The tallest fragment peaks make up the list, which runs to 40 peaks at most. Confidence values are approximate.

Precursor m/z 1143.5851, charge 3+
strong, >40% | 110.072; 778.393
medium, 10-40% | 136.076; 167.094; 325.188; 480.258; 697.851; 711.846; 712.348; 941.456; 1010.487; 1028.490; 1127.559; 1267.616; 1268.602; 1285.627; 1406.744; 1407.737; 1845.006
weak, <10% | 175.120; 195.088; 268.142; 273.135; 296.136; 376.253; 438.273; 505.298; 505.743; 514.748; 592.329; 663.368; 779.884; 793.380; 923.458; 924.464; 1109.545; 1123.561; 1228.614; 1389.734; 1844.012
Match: (+304.21)-AESADYSVTGHYPLNLPSVTVTNLDTFGR (confidence 0.99)
Modified residues: a TMTpro tag on the N-terminus
Formula: C146[13C]7H235N37[15N]2O50
Mass error: +3.3 ppm
Cleavages seen: 16 of 28
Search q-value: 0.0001
From protein: Neurabin-1 (Ppp1r9a, H3BJD6)
Protein positions: 223-251
Protein's organism: Mus musculus
Neutral mass: 3427.733 Da
Residues the ladder does not order: P13-L16, P17-V21, T22-D25, T26-G28
Peak assignments: imm. H (110.072), imm. Y (136.076), int GH-CO (167.094), y1 (175.120), int GH (195.088), int TGH (296.136), int PLN (325.188), b1 (376.253), int PLNL (438.273), y4 (480.258), b2 (505.298), b3 (592.329), b4 (663.368), b11^2 (711.846), b11^2 M+1 (712.348), b5 (778.393), b12^2 (793.380), y8 (923.458), y8 M+1 (924.464), b6 (941.456), b7-H2O (1010.487), b7 (1028.490), b8-H2O (1109.545), b8 (1127.559), b9 (1228.614), b10-H2O (1267.616), b10 (1285.627), y13 (1406.744), y13 M+1 (1407.737), y17 (1844.012), y17 M+1 (1845.006)

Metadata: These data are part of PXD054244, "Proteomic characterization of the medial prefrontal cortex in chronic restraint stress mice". Taxonomy: Mus musculus. Conditions of this sample: material: medial prefrontal cortex. Protease: trypsin. Spectra were acquired on Orbitrap Fusion Lumos.